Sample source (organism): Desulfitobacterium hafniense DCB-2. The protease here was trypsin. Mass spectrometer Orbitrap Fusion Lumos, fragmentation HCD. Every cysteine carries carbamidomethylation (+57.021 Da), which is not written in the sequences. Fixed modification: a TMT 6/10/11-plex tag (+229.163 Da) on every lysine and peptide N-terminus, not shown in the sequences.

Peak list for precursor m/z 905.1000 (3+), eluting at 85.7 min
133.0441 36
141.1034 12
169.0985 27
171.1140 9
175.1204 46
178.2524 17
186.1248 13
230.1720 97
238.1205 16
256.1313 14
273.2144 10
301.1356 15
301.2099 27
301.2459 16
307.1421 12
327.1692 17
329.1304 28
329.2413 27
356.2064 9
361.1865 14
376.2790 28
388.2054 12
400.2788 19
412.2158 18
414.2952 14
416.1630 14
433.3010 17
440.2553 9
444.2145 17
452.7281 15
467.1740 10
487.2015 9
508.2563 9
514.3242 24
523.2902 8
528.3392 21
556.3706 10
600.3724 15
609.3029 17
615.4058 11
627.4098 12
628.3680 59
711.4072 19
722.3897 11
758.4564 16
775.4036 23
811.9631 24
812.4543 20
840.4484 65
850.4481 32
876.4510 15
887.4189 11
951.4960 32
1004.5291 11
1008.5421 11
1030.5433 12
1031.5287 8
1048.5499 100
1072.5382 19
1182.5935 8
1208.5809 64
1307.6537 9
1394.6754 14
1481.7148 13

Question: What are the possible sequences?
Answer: VANNM[Oxidation]EPACSSVCPTGALTFGER (high)

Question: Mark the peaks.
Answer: [(133.0441, "Imm-C(cam)"), (141.1034, "internal PA-CO"), (169.0985, "internal PA"), (175.1204, "y1"), (230.1720, "cleaved tag"), (238.1205, "internal PTG-H2O"), (256.1313, "internal PTG"), (301.2459, "a1"), (327.1692, "internal PTGA"), (329.1304, "internal PAC"), (329.2413, "b1"), (361.1865, "y3"), (400.2788, "b2"), (416.1630, "internal PACS"), (440.2553, "internal PTGAL"), (508.2563, "y4"), (514.3242, "b3"), (600.3724, "a4"), (609.3029, "y5"), (628.3680, "b4"), (711.4072, "b5-CH4SO"), (722.3897, "y6"), (775.4036, "b5"), (840.4484, "b6-CH4SO"), (850.4481, "y8"), (887.4189, "b6-NH3"), (951.4960, "y9"), (1008.5421, "b8-CH4SO"), (1030.5433, "y10-H2O"), (1031.5287, "y10-NH3"), (1048.5499, "y10"), (1072.5382, "b8"), (1208.5809, "y11"), (1307.6537, "y12"), (1394.6754, "y13"), (1481.7148, "y14")]

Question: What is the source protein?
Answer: 4Fe-4S ferredoxin iron-sulfur binding domain protein (Dhaf_4620, B8FXM0), residues 146 to 168.

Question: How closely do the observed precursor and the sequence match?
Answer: The theoretical value, m/z 905.0909, yields a relative error of +10.1 ppm.

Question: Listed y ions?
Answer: y1, y3, y4, y5, y6, y8, y9, y10, y11, y12, y13 and y14.